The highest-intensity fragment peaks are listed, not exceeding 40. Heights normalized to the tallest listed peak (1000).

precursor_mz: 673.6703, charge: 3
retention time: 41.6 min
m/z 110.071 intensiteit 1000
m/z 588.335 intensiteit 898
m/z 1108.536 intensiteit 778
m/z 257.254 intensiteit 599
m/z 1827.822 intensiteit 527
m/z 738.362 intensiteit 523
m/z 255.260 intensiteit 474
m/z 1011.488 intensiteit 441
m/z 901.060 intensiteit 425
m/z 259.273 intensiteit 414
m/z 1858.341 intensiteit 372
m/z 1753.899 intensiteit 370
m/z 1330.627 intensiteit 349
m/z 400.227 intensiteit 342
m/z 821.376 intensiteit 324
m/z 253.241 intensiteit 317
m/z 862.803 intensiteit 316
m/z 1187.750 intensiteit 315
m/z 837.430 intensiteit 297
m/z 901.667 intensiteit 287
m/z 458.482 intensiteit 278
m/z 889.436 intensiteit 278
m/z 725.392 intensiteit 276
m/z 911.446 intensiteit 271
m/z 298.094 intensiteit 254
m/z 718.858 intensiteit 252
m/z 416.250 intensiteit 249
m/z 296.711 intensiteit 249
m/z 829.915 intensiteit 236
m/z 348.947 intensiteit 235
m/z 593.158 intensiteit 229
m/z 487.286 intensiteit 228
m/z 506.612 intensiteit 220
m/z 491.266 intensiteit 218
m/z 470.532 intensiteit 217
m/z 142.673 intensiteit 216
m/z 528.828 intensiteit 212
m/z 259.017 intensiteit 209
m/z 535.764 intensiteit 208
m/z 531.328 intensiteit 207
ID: (+229.16)-WATHGEPSSVNSHPQR
Est. probability: 99%
Modifications: a TMT 6/10/11-plex tag on the N-terminus
Calculated mass: 2017.9921 Da
Mass error: -1.5 ppm
Cleavages seen: 9 of 15
Taxon: Mytilus galloprovincialis
Neutral mass: 2017.989 Da
Order taken from the database: G5-E6, N11-H13, P14-R16
Fragment annotation: immonium H 110.071, b3 588.335, y10 1108.536, y6 738.362, y9 1011.488, y3 400.227, y7 837.430, b4 725.392, b6 911.446, b1 416.250, b2 487.286

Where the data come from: Organism(s): Mytilus galloprovincialis. The sample: run type: fraction series; material: gills; mixed conditions: control, solvent control (acetone) and TDCPP 10 µg/L at 7 and 28 days; extract: high pH reversed-phase peptide fraction; fraction: fraction 7. enzyme=trypsin. Source instrument: LTQ Orbitrap Elite.